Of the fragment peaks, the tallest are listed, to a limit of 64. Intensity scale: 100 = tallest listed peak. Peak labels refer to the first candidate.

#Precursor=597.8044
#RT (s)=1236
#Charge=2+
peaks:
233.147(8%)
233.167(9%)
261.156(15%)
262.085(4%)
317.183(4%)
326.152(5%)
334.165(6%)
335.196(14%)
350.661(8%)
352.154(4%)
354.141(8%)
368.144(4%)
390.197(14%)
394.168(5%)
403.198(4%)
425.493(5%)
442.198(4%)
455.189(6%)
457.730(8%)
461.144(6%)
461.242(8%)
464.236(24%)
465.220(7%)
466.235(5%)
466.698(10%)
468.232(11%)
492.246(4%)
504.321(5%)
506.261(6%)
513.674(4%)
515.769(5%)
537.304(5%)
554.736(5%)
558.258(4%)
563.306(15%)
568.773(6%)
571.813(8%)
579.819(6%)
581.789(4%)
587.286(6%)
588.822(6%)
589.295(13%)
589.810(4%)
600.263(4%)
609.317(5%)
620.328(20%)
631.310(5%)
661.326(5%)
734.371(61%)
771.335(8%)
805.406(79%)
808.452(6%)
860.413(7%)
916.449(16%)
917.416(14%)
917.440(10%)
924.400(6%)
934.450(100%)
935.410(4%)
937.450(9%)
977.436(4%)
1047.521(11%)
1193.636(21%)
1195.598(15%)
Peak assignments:
233.17,a2
261.16,b2
317.18,y3-H2O
335.20,y3
390.20,b3
403.20,y8(2+)
461.24,b4
464.24,y4
558.26,b5-NH3
563.31,y5
589.30,parent-NH3(2+)
620.33,y6
734.37,y7
805.41,y8
860.41,b8
916.45,y9-H2O
917.42,y9-NH3
934.45,y9
1047.52,y10
Hits:
  FLEANGVESTK 99%
PTMs: none | Formula: C52H83N13O19 | Calculated monoisotopic mass: 1193.5928 Da | Precursor error: +1.2 ppm | Backbone bonds with an ion: 8 of 10 | Protein match: Carbamoyl phosphate synthase large chain (carB, Q57C24) | Location: 1069-1079 | Species: Brucella abortus

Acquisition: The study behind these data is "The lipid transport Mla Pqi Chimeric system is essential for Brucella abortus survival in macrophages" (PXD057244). Taxonomy: Brucella abortus. Conditions of this sample: material: cell lysate; extract: Strep-tag affinity pull-down of MpcA (MagStrep XT beads). Protease used: trypsin. The spectra were recorded on timsTOF Pro.